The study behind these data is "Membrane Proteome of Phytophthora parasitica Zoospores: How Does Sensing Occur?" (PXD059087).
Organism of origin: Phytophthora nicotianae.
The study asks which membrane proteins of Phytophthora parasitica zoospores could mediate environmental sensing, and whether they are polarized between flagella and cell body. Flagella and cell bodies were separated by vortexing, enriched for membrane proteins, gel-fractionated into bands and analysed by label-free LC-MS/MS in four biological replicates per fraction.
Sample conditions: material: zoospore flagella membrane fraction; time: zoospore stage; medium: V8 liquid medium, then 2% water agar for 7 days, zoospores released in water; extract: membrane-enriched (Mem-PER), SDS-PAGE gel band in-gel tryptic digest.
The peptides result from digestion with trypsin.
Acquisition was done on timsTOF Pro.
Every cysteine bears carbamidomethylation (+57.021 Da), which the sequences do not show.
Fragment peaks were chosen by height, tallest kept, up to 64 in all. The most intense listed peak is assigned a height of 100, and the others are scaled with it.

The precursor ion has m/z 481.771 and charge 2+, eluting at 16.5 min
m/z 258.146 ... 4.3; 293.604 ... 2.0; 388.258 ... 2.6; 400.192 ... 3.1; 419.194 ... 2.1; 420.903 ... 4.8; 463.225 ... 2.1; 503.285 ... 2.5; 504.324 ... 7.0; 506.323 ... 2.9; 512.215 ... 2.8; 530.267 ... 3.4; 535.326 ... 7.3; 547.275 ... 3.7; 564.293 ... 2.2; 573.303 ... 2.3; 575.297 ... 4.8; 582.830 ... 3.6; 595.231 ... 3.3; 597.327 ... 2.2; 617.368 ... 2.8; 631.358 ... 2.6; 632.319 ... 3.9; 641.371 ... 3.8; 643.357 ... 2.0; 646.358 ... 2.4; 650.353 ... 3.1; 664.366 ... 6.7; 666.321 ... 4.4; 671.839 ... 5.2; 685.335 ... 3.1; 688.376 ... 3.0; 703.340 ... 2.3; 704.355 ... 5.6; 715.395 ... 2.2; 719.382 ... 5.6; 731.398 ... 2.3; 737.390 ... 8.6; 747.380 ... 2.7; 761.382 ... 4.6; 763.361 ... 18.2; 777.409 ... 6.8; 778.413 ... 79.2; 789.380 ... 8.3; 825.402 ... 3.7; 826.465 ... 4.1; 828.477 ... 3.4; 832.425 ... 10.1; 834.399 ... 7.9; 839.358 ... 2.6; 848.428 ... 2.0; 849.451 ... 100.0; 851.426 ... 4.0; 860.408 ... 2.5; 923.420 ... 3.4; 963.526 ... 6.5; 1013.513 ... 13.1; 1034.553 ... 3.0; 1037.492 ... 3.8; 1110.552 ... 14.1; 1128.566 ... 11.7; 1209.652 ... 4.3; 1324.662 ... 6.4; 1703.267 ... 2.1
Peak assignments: y3 +LQK 388.26, y4 +F 535.33, y5 +E 664.37, y6 +N 778.41, y7 +A 849.45, b6 688.38, y2-NH3 258.15, y5-H2O 646.36, y6-NH3 761.38, y7-NH3 832.43
Call: IANEFLQK (almost certain)
Molecular formula: C44H71N11O13
Cleavages seen: 6 of 7
Neutral mass: 961.527 Da
Residues whose order the peaks leave open: Q7-K8